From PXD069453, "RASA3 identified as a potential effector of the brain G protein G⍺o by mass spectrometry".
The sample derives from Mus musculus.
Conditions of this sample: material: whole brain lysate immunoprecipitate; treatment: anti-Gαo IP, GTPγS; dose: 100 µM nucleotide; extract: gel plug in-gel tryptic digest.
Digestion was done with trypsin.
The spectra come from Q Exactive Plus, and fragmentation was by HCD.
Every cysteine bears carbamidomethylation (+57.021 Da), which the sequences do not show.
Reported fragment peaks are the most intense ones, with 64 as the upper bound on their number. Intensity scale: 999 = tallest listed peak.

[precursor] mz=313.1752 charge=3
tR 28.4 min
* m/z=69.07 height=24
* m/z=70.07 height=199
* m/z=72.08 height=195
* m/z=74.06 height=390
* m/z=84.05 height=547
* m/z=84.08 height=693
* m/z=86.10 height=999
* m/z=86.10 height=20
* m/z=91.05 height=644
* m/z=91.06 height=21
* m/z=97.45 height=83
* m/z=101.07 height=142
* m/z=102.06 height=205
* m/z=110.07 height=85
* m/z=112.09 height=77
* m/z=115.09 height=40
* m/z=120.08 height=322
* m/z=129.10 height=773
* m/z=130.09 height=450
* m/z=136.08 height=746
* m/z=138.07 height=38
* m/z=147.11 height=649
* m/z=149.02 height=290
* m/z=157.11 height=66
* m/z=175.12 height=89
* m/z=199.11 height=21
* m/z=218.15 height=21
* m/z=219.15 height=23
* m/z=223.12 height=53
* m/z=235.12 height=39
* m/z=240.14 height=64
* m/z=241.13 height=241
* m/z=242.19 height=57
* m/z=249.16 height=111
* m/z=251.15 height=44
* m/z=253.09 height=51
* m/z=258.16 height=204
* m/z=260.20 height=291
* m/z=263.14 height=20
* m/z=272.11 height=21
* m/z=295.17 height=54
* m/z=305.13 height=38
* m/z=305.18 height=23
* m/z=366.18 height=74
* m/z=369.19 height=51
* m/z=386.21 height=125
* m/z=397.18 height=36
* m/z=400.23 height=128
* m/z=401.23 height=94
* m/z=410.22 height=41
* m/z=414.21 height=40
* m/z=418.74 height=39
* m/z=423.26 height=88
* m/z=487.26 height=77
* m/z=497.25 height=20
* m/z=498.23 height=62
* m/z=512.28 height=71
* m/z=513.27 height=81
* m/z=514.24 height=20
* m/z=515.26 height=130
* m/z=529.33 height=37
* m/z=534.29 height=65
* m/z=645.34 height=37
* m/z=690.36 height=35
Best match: TRQEYLK, secure, 99%
PTMs: none | Elemental formula: C41H68N12O13 | Mass error: +0.9 ppm | Share of listed intensity explained: 69% | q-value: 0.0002
Assigned peaks:
- immonium L/I, 86.10
- y1-H2O, 129.10
- immonium Y, 136.08
- immonium K-NH3, 84.08
- y1, 147.11
- immonium E-H2O, 84.05
- y1-NH3, 130.09
- y1 2+, 74.06
- y2, 260.20
- b2-NH3, 241.13
- immonium E, 102.06
- b2, 258.16
- immonium Q, 101.07
- b4, 515.26
- b3, 386.21
- y3, 423.26
- immonium R-NH3, 112.09
- a4, 487.26
- y4-H2O, 534.29
- b2-H2O, 240.14
- b4-NH3, 498.23
- y2-H2O, 242.19
- b3-NH3, 369.19
- y6-NH3 2+, 410.22
- internal-RQE, 414.21
- y6 2+, 418.74
- b4-H2O, 497.25